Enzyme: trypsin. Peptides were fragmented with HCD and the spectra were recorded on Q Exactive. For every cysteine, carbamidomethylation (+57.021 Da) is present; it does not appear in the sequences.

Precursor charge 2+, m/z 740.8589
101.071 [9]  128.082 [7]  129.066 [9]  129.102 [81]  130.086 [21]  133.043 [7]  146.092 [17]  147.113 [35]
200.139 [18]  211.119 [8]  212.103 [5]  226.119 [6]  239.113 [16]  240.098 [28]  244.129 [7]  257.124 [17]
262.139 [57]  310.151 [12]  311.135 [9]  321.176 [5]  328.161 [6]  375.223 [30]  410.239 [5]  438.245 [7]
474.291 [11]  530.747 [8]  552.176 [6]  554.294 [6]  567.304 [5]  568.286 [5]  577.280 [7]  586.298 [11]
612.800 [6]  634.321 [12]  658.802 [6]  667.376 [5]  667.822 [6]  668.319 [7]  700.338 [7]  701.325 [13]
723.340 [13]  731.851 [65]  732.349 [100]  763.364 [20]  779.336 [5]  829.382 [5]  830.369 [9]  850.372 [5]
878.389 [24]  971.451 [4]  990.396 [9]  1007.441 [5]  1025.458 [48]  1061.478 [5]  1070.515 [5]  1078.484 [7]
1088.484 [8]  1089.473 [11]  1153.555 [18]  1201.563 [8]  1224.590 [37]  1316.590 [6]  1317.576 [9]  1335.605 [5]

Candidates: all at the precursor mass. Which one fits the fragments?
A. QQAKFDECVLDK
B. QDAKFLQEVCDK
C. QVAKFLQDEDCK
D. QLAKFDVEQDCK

A

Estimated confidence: confident, 99%
Interpreted peaks: 732.35 [precursor-NH3++], 129.10 [y1-H2O], 731.85 [precursor-H2O++], 262.14 [y2], 1025.46 [y8], 1224.59 [y10], 147.11 [y1], 375.22 [y3], 240.10 [b2-NH3], 878.39 [y7], 130.09 [y1-NH3], 763.36 [y6], 200.14 [AK internal], 1153.56 [y9], 257.12 [b2], 239.11 [b2-H2O], 701.33 [b6-NH3], 634.32 [y5], 310.15 [b3-H2O], 1089.47 [b9-NH3], 586.30 [b5-NH3], 474.29 [y4], 1317.58 [b11-NH3], 101.07 [a1], 311.14 [b3-NH3], 830.37 [b7-NH3], 990.40 [b8-NH3], 1088.48 [b9-H2O], 1201.56 [b10-H2O], 438.25 [b4-H2O], 668.32 [y11-NH3++], 133.04 [Imm-C(cam)], 244.13 [y2-H2O], 577.28 [y9++], 700.34 [b6-H2O], 612.80 [y10++], 658.80 [b11-H2O++], 1316.59 [b11-H2O], 328.16 [b3], 552.18 [FDEC internal], 667.82 [y11-H2O++], 829.38 [b7-H2O]